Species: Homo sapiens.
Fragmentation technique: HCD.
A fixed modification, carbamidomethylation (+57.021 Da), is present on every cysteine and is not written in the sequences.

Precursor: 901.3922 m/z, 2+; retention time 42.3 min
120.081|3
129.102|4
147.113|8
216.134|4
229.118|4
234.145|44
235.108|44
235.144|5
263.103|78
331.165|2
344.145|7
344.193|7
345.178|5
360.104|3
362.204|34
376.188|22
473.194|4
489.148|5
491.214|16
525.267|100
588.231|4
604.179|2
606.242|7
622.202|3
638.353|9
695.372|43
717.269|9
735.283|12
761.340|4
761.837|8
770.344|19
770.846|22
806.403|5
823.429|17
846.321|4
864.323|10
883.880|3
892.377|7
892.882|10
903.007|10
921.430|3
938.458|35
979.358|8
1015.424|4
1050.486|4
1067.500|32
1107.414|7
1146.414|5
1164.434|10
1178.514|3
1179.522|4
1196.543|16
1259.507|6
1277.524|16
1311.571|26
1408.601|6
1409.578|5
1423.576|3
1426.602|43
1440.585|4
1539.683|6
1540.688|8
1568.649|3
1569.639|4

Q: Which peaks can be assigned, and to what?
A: 120.08 = imm F, 129.10 = y1-H2O, 147.11 = y1, 216.13 = y2-H2O, 229.12 = int LD, 234.15 = y2, 235.11 = a2, 263.10 = b2, 344.15 = int LDD, 344.19 = y3-H2O, 345.18 = y3-NH3, 360.10 = int DDE, 362.20 = y3, 376.19 = b3, 489.15 = int DDEE, 491.21 = b4, 525.27 = y4, 588.23 = b5-H2O, 606.24 = b5, 638.35 = y5, 695.37 = y6, 717.27 = b6-H2O, 735.28 = b6, 761.34 = y13-H2O++, 761.84 = y13-NH3++, 770.34 = y13++, 770.85 = y13++ isotope, 806.40 = y7-NH3, 823.43 = y7, 846.32 = b7-H2O, 864.32 = b7, 892.88 = prec-NH3++, 921.43 = y8-NH3, 938.46 = y8, 979.36 = b8, 1067.50 = y9, 1107.41 = b9, 1146.41 = b10-H2O, 1164.43 = b10, 1179.52 = y10-NH3, 1196.54 = y10, 1259.51 = b11-H2O, 1277.52 = b11, 1311.57 = y11, 1409.58 = y12-NH3, 1426.60 = y12, 1440.59 = b12, 1539.68 = y13, 1540.69 = y13 isotope, 1568.65 = b13

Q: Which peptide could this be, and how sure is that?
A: DFLDDEEDQGIYQSK
Probability correct: 99%

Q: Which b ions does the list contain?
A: b2, b3, b4, b5, b6, b7, b8, b9, b10, b11, b12 and b13.

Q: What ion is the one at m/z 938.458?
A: m/z 938.458 is due to y8, that is, the last 8 residues (DQGIYQSK), charge 1+.

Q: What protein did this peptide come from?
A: DNA replication licensing factor MCM3 (MCM3, P25205), residues 21 to 35.

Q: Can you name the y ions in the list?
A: y1, y2, y3, y4, y5, y6, y7, y8, y9, y10, y11, y12 and y13.